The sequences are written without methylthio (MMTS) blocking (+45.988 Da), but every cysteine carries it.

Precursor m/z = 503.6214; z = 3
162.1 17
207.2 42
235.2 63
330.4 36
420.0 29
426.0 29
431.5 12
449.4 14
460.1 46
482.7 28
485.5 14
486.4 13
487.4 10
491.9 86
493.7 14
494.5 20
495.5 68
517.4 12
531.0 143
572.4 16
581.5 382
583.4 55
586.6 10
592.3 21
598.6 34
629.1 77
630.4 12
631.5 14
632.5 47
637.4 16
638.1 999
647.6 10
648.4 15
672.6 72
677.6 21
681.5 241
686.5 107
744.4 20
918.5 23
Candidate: FSLTAAPYAAQLKK
Posterior probability: 90%
Mods: none
Formula: C71H113N17O19
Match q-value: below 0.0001
Measured neutral mass: 1507.842 Da
Fragment assignments: 918.5 y8, 460.1 y8²⁺, 495.5 y9²⁺, 531.0 y10²⁺, 581.5 y11²⁺, 638.1 y12²⁺, 681.5 y13²⁺, 235.2 b2, 629.1 y12-H2O²⁺, 207.2 a2

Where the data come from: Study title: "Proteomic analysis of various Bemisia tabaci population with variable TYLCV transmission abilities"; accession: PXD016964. Taxonomy: Bemisia tabaci. Adults ground in liquid nitrogen, TCA-acetone precipitation, urea solubilisation, DTT reduction, MMTS blocking, trypsin digestion, SPE desalting; nanoLC C18 on LTQ Orbitrap Velos, top-10 DDA, triplicate injections with blanks. Conditions of this sample: material: whole adult insects; medium: cotton seedlings. Protein cleavage by trypsin. The measurements were made on LTQ Orbitrap Velos. Fragment m/z values are accurate only to about 0.5.